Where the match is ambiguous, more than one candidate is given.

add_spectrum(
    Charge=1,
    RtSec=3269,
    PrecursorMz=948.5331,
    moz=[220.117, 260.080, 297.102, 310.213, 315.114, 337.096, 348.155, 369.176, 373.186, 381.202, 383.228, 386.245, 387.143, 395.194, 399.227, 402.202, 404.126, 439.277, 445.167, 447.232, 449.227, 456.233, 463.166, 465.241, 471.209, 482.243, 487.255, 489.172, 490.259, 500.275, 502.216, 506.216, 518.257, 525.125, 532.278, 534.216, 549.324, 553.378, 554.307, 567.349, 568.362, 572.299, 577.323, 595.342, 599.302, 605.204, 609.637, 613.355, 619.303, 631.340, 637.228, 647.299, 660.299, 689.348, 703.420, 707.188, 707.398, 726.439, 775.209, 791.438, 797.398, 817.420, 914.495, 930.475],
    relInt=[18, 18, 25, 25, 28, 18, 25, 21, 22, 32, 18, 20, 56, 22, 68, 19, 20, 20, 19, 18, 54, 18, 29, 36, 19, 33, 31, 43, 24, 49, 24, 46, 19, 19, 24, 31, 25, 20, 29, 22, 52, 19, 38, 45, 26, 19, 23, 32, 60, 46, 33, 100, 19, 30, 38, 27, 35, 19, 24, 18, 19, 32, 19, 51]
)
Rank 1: EIVGTLLGF [90%]
PTMs: none
Monoisotopic mass: 947.5328 Da
Precursor error: -7.3 ppm
Intensity explained: 14%
Bond coverage: 4 of 8
Taxon: Homo sapiens
Order not fixed by the main ion series: E1-G4, G8-F9
Peak assignments: 381.20 = b4-H2O, 399.23 = b4, 482.24 = b5-H2O, 500.28 = b5, 595.34 = b6-H2O, 613.36 = b6, 726.44 = b7

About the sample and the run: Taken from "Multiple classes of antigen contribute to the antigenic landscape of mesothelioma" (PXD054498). Source organism: Homo sapiens. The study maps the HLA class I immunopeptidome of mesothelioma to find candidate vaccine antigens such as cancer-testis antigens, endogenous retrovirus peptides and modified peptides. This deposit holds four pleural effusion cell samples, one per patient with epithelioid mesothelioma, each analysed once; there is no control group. Conditions of this sample: material: pleural effusion cells; clinical group: epithelioid malignant pleural mesothelioma; extract: HLA class I peptides (W6/32 immunoprecipitation). Digestion enzyme: none used. Instrument = Bruker Daltonics timsTOF series.